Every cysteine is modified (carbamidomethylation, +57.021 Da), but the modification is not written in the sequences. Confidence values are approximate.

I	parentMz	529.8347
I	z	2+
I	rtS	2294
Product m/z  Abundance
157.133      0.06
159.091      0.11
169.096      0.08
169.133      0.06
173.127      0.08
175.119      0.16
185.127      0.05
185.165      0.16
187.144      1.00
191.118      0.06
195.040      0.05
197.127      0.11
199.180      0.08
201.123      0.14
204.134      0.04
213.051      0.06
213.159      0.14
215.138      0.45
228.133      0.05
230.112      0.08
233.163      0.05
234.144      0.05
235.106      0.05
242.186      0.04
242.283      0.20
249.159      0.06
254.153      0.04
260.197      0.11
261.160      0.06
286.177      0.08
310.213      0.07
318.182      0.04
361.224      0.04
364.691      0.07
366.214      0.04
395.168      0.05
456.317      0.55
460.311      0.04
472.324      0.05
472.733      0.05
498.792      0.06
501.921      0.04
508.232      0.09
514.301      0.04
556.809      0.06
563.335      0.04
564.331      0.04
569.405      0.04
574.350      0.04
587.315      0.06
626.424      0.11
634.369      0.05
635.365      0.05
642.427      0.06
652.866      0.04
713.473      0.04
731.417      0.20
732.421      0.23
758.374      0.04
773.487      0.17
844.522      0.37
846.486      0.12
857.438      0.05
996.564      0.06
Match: TLAFGIPVLK (near certain)
Modifications: none
Chemical formula: C52H87N11O12
Calculated mass: 1057.6536 Da
Share of listed intensity explained: 52%
Cleavages seen: 6 of 9
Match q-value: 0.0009
Explained peaks:
187.14: a2
456.32: y4
215.14: b2
844.52: y8
773.49: y7
185.17: int VL-CO
213.16: int VL
626.42: y6
260.20: y2
197.13: b2-H2O
286.18: b3
310.21: int IPV
157.13: int LA-CO
185.13: int LA
569.41: y5
242.19: y2-H2O
318.18: int FGI

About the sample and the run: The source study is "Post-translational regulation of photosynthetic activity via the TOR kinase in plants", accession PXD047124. The sample was obtained from Nicotiana benthamiana. Sample conditions: material: leaf; treatment: biotin labelling; time: 30 min; extract: streptavidin enrichment of biotinylated proteins. Digest: trypsin. How were the spectra acquired? On Q Exactive, using HCD.